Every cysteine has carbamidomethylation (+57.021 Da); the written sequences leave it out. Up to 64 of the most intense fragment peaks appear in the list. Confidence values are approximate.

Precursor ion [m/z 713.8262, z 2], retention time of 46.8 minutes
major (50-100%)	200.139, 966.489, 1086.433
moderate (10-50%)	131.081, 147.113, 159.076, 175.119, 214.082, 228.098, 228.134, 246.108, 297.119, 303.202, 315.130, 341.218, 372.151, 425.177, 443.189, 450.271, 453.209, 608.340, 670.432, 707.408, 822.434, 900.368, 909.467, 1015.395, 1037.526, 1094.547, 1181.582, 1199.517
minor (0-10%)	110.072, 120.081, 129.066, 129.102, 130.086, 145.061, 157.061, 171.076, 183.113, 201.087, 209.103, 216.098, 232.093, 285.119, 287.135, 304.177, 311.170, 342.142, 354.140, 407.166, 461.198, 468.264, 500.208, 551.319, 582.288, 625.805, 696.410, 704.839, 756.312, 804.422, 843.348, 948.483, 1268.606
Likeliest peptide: NLIADGSTSDYDR
Probability: 99%
Runners-up: none
Modifications: none | Share of listed intensity explained: 33% | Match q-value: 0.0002 | Protein's organism: Phaffia rhodozyma | Neutral mass: 1425.638 Da
Assigned peaks:
200.139 a2
1086.433 y10
228.134 b2
900.368 y8
341.218 b3
1015.395 y9
1199.517 y11
228.098 internal GST-H2O
246.108 internal GST
175.119 y1
453.209 y3
756.312 y6
843.348 y7

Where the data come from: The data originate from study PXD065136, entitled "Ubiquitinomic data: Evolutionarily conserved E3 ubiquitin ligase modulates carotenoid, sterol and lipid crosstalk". The analysed material came from Phaffia rhodozyma. Conditions of this sample: strain: CBS 6938; genotype: wild type; material: cells; time: 12 h culture; extract: K-ε-GG ubiquitin remnant peptide enrichment. Enzyme: trypsin. The peptide ions were fragmented by HCD; the mass spectrometer was Q Exactive HF-X.